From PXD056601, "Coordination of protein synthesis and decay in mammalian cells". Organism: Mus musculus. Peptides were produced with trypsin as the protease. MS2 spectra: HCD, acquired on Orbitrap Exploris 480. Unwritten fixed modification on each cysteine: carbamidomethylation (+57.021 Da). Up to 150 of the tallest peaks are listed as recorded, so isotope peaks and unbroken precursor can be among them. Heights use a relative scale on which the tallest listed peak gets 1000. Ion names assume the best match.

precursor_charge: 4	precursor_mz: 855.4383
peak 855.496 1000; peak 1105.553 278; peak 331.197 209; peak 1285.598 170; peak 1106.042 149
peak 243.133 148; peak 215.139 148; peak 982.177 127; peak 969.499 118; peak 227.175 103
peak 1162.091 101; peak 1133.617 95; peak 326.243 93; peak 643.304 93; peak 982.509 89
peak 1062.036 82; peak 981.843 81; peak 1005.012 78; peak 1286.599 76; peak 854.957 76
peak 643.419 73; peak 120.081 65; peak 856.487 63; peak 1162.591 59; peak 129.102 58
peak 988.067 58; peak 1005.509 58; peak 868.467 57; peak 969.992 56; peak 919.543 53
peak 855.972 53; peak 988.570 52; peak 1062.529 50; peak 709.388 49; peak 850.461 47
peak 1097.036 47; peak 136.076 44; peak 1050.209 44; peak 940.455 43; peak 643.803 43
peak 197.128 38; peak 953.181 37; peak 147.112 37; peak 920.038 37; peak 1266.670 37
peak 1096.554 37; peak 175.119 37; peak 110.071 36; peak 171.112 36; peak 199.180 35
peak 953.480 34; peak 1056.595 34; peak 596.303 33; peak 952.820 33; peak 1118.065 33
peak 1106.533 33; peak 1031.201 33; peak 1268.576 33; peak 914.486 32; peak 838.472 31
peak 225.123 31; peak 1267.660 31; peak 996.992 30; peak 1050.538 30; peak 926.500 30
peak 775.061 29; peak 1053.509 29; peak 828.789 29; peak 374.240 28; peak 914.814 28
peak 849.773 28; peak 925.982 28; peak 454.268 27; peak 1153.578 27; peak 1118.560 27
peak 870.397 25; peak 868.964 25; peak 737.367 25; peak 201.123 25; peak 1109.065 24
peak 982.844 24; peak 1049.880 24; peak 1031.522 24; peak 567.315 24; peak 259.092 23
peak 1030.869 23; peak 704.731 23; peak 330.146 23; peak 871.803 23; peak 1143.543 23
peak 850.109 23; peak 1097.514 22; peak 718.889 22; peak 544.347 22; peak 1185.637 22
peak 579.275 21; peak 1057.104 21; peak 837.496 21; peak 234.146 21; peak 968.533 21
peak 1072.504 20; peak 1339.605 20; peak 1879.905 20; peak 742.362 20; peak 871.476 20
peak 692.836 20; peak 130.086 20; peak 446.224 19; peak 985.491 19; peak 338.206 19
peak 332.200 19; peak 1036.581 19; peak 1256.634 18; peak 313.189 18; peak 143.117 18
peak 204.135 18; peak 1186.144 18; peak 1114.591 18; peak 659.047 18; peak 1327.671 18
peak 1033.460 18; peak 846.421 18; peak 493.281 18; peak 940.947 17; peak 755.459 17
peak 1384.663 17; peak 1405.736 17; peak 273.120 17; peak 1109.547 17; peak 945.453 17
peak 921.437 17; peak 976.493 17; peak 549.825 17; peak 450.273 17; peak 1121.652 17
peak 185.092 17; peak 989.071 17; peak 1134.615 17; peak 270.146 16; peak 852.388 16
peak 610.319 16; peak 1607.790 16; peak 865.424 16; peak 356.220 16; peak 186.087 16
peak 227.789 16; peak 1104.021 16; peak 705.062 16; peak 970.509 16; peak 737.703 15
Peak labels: 175.12 y1; 493.28 y8++; 549.83 y9++; 755.46 y13++; 919.54 y16++; 988.07 y17++; 659.05 y17+++; 1056.60 y18++; 704.73 y18+++; 1185.64 y20++; 871.48 y22+++; 914.49 y23+++; 952.82 y24+++; 981.84 y25+++; 1030.87 y26+++; 1049.88 y27+++; 171.11 b2; 968.53 y8-NH3; 143.12 a2; 110.07 H immonium; 120.08 F immonium; 136.08 Y immonium; 705.06 y18+++ isotope; 871.80 y22+++ isotope; 914.81 y23+++ isotope; 920.04 y16++ isotope; 982.18 y25+++ isotope; 982.51 y25+++ 2nd isotope; 982.84 y25+++ 3rd isotope; 988.57 y17++ isotope; 989.07 y17++ 2nd isotope; 1031.20 y26+++ isotope; 1050.21 y27+++ isotope; 1050.54 y27+++ 2nd isotope; 1057.10 y18++ isotope; 1186.14 y20++ isotope
Putative peptide: LGTGFSDEELEEHHQSLQALVLPTPRPYVR - 0.90
Monoisotopic mass: 3417.7317 Da; Explained intensity: 18%; Cleavages seen: 15 of 29; Protein: DNA ligase 1 (Lig1, P37913); Precursor neutral mass: 3417.724 Da